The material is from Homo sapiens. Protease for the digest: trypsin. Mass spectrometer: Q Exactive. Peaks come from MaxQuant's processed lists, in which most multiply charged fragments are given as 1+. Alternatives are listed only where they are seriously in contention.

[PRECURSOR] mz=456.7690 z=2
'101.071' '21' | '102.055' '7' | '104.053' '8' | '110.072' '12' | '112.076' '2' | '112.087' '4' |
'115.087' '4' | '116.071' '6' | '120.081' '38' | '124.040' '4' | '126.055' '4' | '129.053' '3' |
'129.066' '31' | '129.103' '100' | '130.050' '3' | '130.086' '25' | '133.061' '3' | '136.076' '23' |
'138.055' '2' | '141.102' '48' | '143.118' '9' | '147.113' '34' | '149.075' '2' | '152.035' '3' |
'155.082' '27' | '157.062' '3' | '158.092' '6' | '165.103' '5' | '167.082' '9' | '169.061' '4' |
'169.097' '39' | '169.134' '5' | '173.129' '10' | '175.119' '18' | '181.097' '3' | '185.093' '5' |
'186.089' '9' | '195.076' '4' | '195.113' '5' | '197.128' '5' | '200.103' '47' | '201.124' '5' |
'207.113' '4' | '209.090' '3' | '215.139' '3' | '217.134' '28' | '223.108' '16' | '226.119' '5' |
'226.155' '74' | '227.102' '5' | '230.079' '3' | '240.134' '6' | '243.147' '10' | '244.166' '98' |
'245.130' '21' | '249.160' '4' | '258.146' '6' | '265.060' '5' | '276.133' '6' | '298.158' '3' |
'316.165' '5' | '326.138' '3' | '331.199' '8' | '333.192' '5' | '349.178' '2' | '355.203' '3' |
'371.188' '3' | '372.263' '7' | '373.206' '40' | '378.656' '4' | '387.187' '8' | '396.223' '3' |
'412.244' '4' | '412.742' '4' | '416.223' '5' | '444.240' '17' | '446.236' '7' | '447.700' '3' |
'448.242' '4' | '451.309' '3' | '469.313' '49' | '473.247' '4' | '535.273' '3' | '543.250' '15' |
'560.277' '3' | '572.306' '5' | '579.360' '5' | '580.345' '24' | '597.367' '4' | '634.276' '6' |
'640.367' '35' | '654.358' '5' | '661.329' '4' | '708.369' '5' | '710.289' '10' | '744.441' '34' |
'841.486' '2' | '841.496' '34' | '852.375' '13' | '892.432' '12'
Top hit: APFQPKPK
Certainty: secure
Competing matches: none found
PTMs: none
Molecular formula: C44H69N11O10
Calculated monoisotopic mass: 911.5229 Da
Precursor mass error: +0.6 ppm
Intensity explained: 49%
Backbone bonds with an ion: 7 of 7
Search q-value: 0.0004
Organism: Homo sapiens
Precursor neutral mass: 911.523 Da
Peak labels: {"y1": 147.113, "y2": 244.166, "y3": 372.263, "y4": 469.313, "y5": 597.367, "y6": 744.441, "y7": 841.496, "b2": 169.097, "b3": 316.165, "y1-H2O": 129.103, "y1-NH3": 130.086, "y2-H2O": 226.155, "y5-NH3": 580.345, "y7-NH3^2+": 412.742, "b3-H2O": 298.158, "a2": 141.102, "imm. Q": 101.071, "imm. F": 120.081}